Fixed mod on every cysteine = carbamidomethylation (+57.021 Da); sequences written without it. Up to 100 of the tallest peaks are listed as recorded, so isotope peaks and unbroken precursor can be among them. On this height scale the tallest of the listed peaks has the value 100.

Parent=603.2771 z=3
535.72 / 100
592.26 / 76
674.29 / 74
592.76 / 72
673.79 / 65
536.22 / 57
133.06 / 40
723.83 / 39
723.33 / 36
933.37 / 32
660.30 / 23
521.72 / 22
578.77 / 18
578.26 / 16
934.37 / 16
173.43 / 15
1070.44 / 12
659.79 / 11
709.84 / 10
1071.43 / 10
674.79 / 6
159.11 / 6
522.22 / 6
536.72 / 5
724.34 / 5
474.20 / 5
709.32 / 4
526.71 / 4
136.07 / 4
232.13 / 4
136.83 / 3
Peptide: DRSDCLGEHLYVMVN (0.99)
Modifications: only the fixed ones; Molecular formula: C75H118N22O26S2; Calculated mass: 1806.8029 Da; Precursor mass error: +3.6 ppm; Backbone bonds with an ion: 8 of 14; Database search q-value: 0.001; Protein match: Methylosome subunit pICln (CLNS1A, P54105); Position in protein: 69-83; Species: Homo sapiens; Measured neutral mass: 1806.809 Da
Peak identities: 133.06 [y1], 136.07 [imm. Y], 232.13 [y2], 474.20 [b4], 526.71 [b9-H2O²⁺], 535.72 [b9²⁺], 536.22 [b9²⁺ iso1], 536.72 [b9²⁺ iso2], 592.26 [b10²⁺], 592.76 [b10²⁺ iso1], 673.79 [b11²⁺], 674.29 [b11²⁺ iso1], 674.79 [b11²⁺ iso2], 723.33 [b12²⁺], 723.83 [b12²⁺ iso1], 933.37 [b8], 934.37 [b8 iso1], 1070.44 [b9], 1071.43 [b9 iso1]

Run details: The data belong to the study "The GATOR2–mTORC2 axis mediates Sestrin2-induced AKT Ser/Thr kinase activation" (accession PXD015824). Sample source (organism): Homo sapiens. The study asks how Sestrin2 activates AKT in liver cells and whether it acts through GATOR2 and mTORC2. HepG2 cells were transduced with adenovirus expressing GFP (control) or Flag-Sestrin2, and Flag immunoprecipitates were analysed by LC-MS/MS to identify Sestrin2 interaction partners. Sample details: strain: HepG2; material: cell lysate; extract: anti-Flag pull-down; time: 24 h after adenovirus. Digest: trypsin. Mass spectrometer: Orbitrap Fusion. Fragmentation method: HCD.